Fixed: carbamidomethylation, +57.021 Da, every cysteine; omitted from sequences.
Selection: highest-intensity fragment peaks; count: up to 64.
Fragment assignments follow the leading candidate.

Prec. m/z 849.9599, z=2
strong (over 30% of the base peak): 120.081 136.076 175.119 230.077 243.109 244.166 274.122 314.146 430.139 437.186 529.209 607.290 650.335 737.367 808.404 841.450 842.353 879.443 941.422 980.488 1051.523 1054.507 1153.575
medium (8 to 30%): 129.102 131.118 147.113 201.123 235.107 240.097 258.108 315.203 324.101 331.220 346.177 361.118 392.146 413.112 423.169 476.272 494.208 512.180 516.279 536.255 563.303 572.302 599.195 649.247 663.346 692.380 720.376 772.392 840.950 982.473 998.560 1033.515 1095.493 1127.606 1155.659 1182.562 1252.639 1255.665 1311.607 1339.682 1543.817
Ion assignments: y1 175.12, b2 243.11, b3 314.15, y2 331.22, y6-NH3 772.39, precursor-H2O^2+ 840.95, precursor-NH3^2+ 841.45, b9-NH3 980.49, y8-NH3 998.56, y9-NH3 1127.61, y10-NH3 1255.67
Proposed peptide: NQALQELISELERR, 0.90
Molecular formula: C71H123N23O25 | From protein: E3 ubiquitin-protein ligase TRIM21 (Trim21, Q62191) | Residues: 226-239 | Organism: Mus musculus | Observed mass: 1697.905 Da | Order taken from the database: N1-Q2, L4-E12

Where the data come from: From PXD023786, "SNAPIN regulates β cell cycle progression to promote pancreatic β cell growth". The biological material was derived from Mus musculus. Experimental condition: strain: Min6; material: pancreatic beta cell line cells; treatment: anti-Flag pull-down; extract: Flag immunoprecipitation eluate. Protease used: trypsin. Fragmentation: HCD; instrument: Orbitrap Fusion Lumos.